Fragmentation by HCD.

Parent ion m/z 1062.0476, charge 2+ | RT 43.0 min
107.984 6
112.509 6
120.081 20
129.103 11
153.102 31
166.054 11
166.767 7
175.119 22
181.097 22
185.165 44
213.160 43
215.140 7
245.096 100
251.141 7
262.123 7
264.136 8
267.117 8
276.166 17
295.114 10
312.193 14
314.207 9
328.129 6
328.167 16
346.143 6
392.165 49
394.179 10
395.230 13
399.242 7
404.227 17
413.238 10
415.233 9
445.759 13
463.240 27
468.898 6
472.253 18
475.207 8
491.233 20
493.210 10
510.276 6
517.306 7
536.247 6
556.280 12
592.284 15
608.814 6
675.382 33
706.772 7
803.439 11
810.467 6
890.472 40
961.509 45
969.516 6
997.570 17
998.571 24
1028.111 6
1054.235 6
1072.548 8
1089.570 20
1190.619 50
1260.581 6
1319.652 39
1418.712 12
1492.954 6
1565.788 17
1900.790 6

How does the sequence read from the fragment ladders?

Neutral mass 2122.081 Da (precursor m/z 1062.0476, 2+).

y series, C-terminal residue first, counted from water plus a proton (19.018):
y1 175.119: +156.101 = R
y2 276.166: +101.047 = T
y3 404.227: +128.061 = Q
y4 517.306: +113.079 = L/I
y6 675.382: +158.076 = possibly A + S, or G + T
y7 803.439: +128.057 = Q
y8 890.472: +87.033 = S
y9 961.509: +71.037 = A
y10 1089.570: +128.061 = Q
y11 1190.619: +101.049 = T
y12 1319.652: +129.033 = E
y13 1418.712: +99.060 = V
y14 1565.788: +147.076 = F
Between the last y ion and the whole peptide (MH+): 557.30 = an open gap

b series, read from the N-terminus, starting from a proton (1.007):
b2 213.160: +212.153 = possibly L/I + V
b3 314.207: +101.047 = T

b 314.207 plus y 1565.788 differs from the neutral mass plus two protons by 244.10 = possibly M(+15.99) + P

What the steps support is (212.153 Da)T(244.10 Da)FVETQASQ(158.076 Da)LQTR; they leave the rest open. L stands for leucine or isoleucine, which have the same mass.

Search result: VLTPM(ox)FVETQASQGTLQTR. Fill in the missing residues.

212.153: VL, 212.152 by calculation
244.10: PM(ox), 244.088 by calculation
158.076: GT, 158.069 by calculation
The peptide's calculated mass is 2122.073 Da.

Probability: 99%
Fragment annotation: internal-PM(ox) 245.096 | y11 1190.619 | internal-PM(ox)F 392.165 | y9 961.509 | a2 185.165 | b2 213.160 | y8 890.472 | y12 1319.652 | y6 675.382 | y1 175.119 | y10 1089.570 | internal-PM(ox)FV 491.233 | F immonium 120.081 | y9-H2O(2+) 472.253 | y2 276.166 | y14 1565.788 | y3 404.227 | internal-LTP 312.193 | y13 1418.712 | y7 803.439 | internal-TPM(ox)F 493.210 | internal-M(ox)F 295.114 | internal-M(ox)FV 394.179 | b3 314.207 | y10-NH3 1072.548 | internal-M(ox)F-CO 267.117 | y4 517.306 | internal-LT 215.140 | internal-TPM(ox) 346.143